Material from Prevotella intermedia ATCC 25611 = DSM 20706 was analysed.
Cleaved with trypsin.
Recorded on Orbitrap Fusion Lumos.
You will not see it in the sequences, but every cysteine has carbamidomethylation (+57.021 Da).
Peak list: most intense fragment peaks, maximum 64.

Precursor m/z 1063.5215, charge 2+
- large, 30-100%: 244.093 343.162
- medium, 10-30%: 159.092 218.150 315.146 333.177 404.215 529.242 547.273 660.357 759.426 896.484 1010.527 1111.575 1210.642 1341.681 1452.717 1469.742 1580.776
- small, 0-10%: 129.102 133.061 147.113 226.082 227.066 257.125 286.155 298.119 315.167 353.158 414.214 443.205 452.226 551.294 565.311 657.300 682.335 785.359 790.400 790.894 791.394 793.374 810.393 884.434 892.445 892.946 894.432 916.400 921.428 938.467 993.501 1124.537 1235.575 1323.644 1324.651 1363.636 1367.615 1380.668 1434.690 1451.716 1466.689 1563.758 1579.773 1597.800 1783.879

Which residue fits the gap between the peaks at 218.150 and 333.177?
Peak-to-peak difference 115.027; matches aspartate (D), residue mass 115.027.

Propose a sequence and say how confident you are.
DQVWQQMVTNHVLE[Methyl]ADAK - high, 90%

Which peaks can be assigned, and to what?
244.093 (b2), 343.162 (b3), 218.150 (y2), 1111.575 (y10), 660.357 (y6), 1341.681 (y12), 1210.642 (y11), 529.242 (b4), 547.273 (y5), 1469.742 (y13), 1452.717 (y13-NH3), 1580.776 (y14-NH3), 404.215 (y4), 896.484 (y8), 759.426 (y7), 159.092 (immonium W), 333.177 (y3), 315.146 (int(WQ)), 1010.527 (y9), 443.205 (int(WQQ)), 1783.879 (y15), 1597.800 (y14), 785.359 (b6), 147.113 (y1), 286.155 (int(VW)), 452.226 (int(VTNH)), 657.300 (b5), 227.066 (b2-NH3), 892.946 (y15++ isotope), 129.102 (y1-H2O), 257.125 (int(QQ)), 1367.615 (b11), 414.214 (int(QVW)), 993.501 (y9-NH3), 916.400 (b7), 1324.651 (y12-NH3), 892.445 (y15++), 315.167 (a3), 791.394 (y14-NH3++ isotope), 1579.773 (b13), 1466.689 (b12), 790.894 (y14-NH3++), 353.158 (int(TNH)), 226.082 (b2-H2O)